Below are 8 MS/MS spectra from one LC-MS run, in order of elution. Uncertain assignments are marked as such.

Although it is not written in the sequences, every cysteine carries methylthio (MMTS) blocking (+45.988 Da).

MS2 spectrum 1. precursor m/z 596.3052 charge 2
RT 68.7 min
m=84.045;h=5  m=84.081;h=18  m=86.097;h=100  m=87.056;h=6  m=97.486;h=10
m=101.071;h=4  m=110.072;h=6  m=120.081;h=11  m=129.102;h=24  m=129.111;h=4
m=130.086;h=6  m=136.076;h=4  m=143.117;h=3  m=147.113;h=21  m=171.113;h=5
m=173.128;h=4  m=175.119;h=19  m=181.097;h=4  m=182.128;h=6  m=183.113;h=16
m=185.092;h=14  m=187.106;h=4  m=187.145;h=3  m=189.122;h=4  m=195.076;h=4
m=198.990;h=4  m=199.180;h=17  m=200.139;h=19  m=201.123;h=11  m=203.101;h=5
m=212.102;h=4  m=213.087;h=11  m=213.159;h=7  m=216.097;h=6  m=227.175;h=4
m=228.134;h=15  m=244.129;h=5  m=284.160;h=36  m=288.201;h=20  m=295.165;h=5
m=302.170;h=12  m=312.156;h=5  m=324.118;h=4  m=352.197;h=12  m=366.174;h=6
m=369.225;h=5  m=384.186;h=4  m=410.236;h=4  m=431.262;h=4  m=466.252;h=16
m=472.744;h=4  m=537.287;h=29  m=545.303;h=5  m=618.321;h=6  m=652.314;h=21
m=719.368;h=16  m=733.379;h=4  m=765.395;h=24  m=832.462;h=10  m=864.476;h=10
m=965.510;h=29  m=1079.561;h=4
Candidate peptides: not identified

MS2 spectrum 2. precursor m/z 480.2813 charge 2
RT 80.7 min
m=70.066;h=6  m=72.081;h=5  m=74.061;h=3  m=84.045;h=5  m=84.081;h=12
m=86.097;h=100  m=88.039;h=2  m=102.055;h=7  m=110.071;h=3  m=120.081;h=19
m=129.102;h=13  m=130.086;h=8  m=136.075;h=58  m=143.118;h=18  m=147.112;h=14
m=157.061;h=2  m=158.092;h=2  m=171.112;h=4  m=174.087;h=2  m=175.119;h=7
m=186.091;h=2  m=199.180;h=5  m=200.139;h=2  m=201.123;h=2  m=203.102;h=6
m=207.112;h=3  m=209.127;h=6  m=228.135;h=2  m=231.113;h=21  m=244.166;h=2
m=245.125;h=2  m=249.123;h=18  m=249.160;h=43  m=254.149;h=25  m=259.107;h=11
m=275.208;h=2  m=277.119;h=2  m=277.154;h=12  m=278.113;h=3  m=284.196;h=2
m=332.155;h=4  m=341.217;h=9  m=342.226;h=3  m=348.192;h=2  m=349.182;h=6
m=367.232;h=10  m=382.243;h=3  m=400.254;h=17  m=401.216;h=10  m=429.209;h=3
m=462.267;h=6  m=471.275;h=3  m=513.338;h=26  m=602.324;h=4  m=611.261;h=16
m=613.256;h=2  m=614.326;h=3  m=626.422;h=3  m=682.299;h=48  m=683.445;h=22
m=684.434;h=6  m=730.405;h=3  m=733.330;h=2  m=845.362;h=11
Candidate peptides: not identified

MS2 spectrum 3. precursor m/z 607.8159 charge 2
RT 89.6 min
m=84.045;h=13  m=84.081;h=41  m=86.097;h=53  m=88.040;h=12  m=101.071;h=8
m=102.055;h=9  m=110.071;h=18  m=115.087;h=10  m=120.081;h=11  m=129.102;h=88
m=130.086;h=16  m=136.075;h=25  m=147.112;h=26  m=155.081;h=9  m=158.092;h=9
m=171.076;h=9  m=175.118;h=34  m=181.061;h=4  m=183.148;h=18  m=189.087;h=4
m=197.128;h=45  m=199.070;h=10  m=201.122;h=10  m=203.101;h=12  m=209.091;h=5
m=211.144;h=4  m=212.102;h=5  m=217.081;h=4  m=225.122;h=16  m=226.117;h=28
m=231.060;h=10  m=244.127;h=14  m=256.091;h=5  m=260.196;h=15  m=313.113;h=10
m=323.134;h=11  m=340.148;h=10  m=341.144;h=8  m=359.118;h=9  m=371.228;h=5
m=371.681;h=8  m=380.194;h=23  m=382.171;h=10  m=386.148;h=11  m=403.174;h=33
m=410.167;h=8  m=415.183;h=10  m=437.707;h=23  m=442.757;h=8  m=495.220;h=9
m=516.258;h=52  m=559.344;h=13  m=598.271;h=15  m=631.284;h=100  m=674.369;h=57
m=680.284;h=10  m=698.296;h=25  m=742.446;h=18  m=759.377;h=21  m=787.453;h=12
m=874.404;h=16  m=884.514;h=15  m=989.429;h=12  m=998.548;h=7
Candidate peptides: unknown

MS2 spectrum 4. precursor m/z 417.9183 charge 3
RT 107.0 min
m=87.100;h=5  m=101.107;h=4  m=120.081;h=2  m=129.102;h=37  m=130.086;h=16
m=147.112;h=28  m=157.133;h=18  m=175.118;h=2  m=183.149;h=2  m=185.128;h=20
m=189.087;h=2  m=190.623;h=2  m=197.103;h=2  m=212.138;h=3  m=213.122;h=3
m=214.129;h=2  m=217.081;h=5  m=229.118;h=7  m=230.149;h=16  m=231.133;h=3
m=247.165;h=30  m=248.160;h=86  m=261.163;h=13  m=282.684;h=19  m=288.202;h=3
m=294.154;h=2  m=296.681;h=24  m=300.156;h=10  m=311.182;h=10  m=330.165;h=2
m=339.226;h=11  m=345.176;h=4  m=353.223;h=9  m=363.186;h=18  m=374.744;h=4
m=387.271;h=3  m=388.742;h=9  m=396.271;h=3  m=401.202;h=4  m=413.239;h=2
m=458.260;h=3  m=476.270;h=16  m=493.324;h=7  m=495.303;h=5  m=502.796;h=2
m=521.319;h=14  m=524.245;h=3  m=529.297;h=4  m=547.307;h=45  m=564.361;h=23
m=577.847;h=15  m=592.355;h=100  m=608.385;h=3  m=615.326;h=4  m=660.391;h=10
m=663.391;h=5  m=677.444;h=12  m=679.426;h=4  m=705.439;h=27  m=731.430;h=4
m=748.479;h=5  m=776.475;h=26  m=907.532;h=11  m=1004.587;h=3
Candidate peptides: unidentified

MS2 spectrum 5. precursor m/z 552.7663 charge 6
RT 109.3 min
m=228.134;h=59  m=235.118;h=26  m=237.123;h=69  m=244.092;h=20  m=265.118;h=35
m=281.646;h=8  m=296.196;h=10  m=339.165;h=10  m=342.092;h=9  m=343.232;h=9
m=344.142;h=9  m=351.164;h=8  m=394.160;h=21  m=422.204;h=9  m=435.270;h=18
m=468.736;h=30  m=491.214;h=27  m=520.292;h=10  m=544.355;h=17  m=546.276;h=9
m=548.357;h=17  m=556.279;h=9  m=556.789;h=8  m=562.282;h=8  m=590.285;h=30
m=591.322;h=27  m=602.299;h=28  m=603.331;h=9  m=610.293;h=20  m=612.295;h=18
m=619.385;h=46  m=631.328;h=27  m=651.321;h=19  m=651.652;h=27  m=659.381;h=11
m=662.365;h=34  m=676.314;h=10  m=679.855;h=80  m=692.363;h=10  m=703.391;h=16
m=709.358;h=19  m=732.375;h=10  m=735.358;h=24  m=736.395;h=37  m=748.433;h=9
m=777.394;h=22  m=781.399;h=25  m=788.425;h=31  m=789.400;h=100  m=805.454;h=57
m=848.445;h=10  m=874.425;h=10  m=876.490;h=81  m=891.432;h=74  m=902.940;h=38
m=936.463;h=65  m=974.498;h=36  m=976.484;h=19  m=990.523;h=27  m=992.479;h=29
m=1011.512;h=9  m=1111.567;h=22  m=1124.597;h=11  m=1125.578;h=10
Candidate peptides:
  TYEPVLNEDDLAFGGEANKHHWEDLQKR (confidence 90%)
Formula: C146H215N41O48; Monoisotopic mass: 3310.5643 Da; Protein: 26S proteasome regulatory subunit RPN5 (RPN5, Q12250); Location: 317-344
Peak labels:
m=228.134;h=59 [none]  m=235.118;h=26 [none]  m=237.123;h=69 [a2]  m=244.092;h=20 [internal-GGE]  m=265.118;h=35 [b2]
m=281.646;h=8 [none]  m=296.196;h=10 [none]  m=339.165;h=10 [none]  m=342.092;h=9 [none]  m=343.232;h=9 [none]
m=344.142;h=9 [internal-DDL]  m=351.164;h=8 [none]  m=394.160;h=21 [b3]  m=422.204;h=9 [none]  m=435.270;h=18 [none]
m=468.736;h=30 [none]  m=491.214;h=27 [b4]  m=520.292;h=10 [none]  m=544.355;h=17 [y4]  m=546.276;h=9 [none]
m=548.357;h=17 [none]  m=556.279;h=9 [y8²⁺]  m=556.789;h=8 [none]  m=562.282;h=8 [a5]  m=590.285;h=30 [b5]
m=591.322;h=27 [none]  m=602.299;h=28 [y15³⁺]  m=603.331;h=9 [none]  m=610.293;h=20 [none]  m=612.295;h=18 [none]
m=619.385;h=46 [none]  m=631.328;h=27 [none]  m=651.321;h=19 [y16³⁺]  m=651.652;h=27 [y16³⁺ M+1]  m=659.381;h=11 [y5]
m=662.365;h=34 [none]  m=676.314;h=10 [none]  m=679.855;h=80 [y10-H2O²⁺]  m=692.363;h=10 [none]  m=703.391;h=16 [none]
m=709.358;h=19 [none]  m=732.375;h=10 [none]  m=735.358;h=24 [none]  m=736.395;h=37 [none]  m=748.433;h=9 [none]
m=777.394;h=22 [none]  m=781.399;h=25 [y12²⁺]  m=788.425;h=31 [y6]  m=789.400;h=100 [none]  m=805.454;h=57 [none]
m=848.445;h=10 [none]  m=874.425;h=10 [y14²⁺]  m=876.490;h=81 [none]  m=891.432;h=74 [none]  m=902.940;h=38 [y15²⁺]
m=936.463;h=65 [none]  m=974.498;h=36 [y7]  m=976.484;h=19 [y16²⁺]  m=990.523;h=27 [none]  m=992.479;h=29 [none]
m=1011.512;h=9 [none]  m=1111.567;h=22 [y8]  m=1124.597;h=11 [none]  m=1125.578;h=10 [none]

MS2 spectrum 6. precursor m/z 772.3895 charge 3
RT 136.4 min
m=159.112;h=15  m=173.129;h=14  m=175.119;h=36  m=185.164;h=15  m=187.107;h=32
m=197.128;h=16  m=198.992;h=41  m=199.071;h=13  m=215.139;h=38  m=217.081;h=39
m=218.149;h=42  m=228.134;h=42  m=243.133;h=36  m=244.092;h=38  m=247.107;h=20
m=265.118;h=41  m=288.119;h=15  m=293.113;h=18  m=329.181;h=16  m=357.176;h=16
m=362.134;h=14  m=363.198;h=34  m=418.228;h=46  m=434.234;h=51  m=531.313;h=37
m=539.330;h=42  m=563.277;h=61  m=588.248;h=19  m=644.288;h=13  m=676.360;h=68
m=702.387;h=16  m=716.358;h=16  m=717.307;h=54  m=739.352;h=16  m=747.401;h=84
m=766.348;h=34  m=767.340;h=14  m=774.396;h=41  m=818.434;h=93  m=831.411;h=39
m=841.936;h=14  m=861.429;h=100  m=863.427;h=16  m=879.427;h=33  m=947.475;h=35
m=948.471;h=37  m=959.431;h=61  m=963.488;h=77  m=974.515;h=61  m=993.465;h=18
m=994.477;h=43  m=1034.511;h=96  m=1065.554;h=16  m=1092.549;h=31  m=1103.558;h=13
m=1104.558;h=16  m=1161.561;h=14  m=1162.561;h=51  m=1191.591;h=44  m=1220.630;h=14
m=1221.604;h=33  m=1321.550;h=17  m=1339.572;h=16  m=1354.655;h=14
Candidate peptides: no confident match

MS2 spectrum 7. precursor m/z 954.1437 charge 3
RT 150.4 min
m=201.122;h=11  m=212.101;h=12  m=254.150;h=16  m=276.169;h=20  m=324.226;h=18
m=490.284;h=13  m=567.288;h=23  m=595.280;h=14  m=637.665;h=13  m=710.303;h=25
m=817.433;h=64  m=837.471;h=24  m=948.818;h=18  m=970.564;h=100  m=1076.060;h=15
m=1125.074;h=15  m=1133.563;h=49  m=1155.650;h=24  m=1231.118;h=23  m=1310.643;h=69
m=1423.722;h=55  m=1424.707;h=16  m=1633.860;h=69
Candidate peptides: no peptide assigned

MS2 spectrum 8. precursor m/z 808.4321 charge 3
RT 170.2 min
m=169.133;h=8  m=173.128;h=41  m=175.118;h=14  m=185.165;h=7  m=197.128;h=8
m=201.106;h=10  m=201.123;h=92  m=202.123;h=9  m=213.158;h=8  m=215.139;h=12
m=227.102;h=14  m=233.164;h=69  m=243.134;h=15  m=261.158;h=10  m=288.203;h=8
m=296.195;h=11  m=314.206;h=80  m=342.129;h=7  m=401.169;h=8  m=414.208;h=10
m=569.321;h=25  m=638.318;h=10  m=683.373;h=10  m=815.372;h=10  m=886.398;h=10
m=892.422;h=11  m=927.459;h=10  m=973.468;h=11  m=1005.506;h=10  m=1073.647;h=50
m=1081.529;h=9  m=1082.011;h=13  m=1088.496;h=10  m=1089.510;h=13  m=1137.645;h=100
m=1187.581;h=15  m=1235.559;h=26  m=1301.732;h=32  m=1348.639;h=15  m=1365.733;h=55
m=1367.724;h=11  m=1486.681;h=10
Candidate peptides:
  SILVTMLEGNPMPELLM[+15.9949]HIIR (confidence 90%)
Formula: C107H183N27O30S3; Monoisotopic mass: 2422.2786 Da; Protein: Coatomer subunit beta (SEC26, P41810); Location: 46-66
Peak labels:
m=169.133;h=8 [none]  m=173.128;h=41 [a2]  m=175.118;h=14 [y1]  m=185.165;h=7 [internal-LV-CO]  m=197.128;h=8 [none]
m=201.106;h=10 [none]  m=201.123;h=92 [b2]  m=202.123;h=9 [none]  m=213.158;h=8 [internal-LV]  m=215.139;h=12 [internal-LE-CO]
m=227.102;h=14 [internal-PE]  m=233.164;h=69 [none]  m=243.134;h=15 [internal-LE]  m=261.158;h=10 [none]  m=288.203;h=8 [y2]
m=296.195;h=11 [b3-H2O]  m=314.206;h=80 [b3]  m=342.129;h=7 [none]  m=401.169;h=8 [none]  m=414.208;h=10 [none]
m=569.321;h=25 [y9²⁺]  m=638.318;h=10 [none]  m=683.373;h=10 [y11²⁺]  m=815.372;h=10 [none]  m=886.398;h=10 [none]
m=892.422;h=11 [none]  m=927.459;h=10 [none]  m=973.468;h=11 [none]  m=1005.506;h=10 [none]  m=1073.647;h=50 [y9-CH4SO]
m=1081.529;h=9 [none]  m=1082.011;h=13 [none]  m=1088.496;h=10 [none]  m=1089.510;h=13 [none]  m=1137.645;h=100 [y9]
m=1187.581;h=15 [none]  m=1235.559;h=26 [none]  m=1301.732;h=32 [y11-CH4SO]  m=1348.639;h=15 [none]  m=1365.733;h=55 [y11]
m=1367.724;h=11 [none]  m=1486.681;h=10 [none]

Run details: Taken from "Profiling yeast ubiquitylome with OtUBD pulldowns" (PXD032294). The sample material stems from Saccharomyces cerevisiae. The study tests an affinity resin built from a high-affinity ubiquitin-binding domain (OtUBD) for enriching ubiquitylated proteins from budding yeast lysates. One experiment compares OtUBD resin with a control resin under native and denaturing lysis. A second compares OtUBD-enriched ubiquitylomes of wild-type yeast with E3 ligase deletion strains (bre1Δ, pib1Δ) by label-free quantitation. Conditions of this sample: material: whole cell lysate, affinity pulldown eluate; medium: YPD; time: mid-exponential phase. Protein cleavage by trypsin. The instrument in this experiment was Q Exactive.